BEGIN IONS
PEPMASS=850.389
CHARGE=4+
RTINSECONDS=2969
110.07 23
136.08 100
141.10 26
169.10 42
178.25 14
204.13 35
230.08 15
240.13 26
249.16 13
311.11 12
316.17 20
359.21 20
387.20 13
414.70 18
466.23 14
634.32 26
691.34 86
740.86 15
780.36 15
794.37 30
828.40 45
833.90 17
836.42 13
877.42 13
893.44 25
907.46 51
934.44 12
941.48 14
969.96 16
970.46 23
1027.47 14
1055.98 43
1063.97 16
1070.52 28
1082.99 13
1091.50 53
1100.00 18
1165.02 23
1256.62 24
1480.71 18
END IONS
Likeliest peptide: APAFTE[+14.0157]YLYM[+15.9949]AGDANSWSHSDILHGPAFDGK (0.80)
Observed mass: 3397.527 Da
Peak assignments: 110.07 -> imm H, 136.08 -> imm Y, 141.10 -> a2+, 169.10 -> b2+, 204.13 -> y2+, 240.13 -> b3+, 311.11 -> YM[+15.9949] internal, 316.17 -> PAF internal, 359.21 -> a4+, 387.20 -> b4+, 414.70 -> y8++, 466.23 -> y4+, 634.32 -> y6+, 691.34 -> y7+, 740.86 -> y14++, 794.37 -> b7+, 828.40 -> y8+, 833.90 -> y15++, 877.42 -> y16++, 907.46 -> b8+, 934.44 -> y17++, 941.48 -> y9+, 969.96 -> y18++, 970.46 -> y18++ isotope, 1027.47 -> y19++, 1055.98 -> y20++, 1070.52 -> b9+, 1082.99 -> y21-NH3++, 1091.50 -> y21++, 1165.02 -> y22++, 1256.62 -> y12+, 1480.71 -> y14+

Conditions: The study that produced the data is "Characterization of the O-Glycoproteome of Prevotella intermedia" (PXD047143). Sample source (organism): Prevotella intermedia ATCC 25611 = DSM 20706. The sample: strain: ATCC 25611. Digestion enzyme: trypsin. Instrument | Orbitrap Fusion Lumos.